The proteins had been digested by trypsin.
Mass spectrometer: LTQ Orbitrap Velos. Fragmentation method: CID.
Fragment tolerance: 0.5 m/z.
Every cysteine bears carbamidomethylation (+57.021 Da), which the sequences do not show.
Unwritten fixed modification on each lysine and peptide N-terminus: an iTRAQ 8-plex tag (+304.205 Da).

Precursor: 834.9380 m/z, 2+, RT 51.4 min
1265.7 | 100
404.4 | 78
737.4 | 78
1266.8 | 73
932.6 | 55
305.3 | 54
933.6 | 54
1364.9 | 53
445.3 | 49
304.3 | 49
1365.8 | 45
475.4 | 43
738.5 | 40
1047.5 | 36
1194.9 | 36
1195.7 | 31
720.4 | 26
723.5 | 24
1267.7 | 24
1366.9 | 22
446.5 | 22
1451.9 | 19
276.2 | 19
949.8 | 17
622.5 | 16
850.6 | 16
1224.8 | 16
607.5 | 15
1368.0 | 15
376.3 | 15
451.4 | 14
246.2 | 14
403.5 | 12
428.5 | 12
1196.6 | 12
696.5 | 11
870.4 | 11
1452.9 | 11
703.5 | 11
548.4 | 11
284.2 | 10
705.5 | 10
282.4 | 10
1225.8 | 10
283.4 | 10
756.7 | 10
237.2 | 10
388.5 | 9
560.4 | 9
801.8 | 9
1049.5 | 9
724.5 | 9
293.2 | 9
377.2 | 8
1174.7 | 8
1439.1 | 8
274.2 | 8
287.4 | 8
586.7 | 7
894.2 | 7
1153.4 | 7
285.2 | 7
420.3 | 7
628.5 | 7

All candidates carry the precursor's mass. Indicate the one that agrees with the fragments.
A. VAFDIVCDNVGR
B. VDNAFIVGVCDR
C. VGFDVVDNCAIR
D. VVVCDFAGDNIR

It's A: VAFDIVCDNVGR. Matched b and y fragment ions: 14 for A, 3 for B, 3 for C and 3 for D.

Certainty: very high, 99%
Assigned peaks: 376.3 is a1; 404.4 is b1; 445.3 is y4; 475.4 is b2; 560.4 is y5; 622.5 is b3; 720.4 is y6; 737.4 is b4; 738.5 is b4+i; 850.6 is b5; 932.6 is y8; 949.8 is b6; 1047.5 is y9; 1224.8 is b8; 1225.8 is b8+i; 1265.7 is y11; 1266.8 is y11+i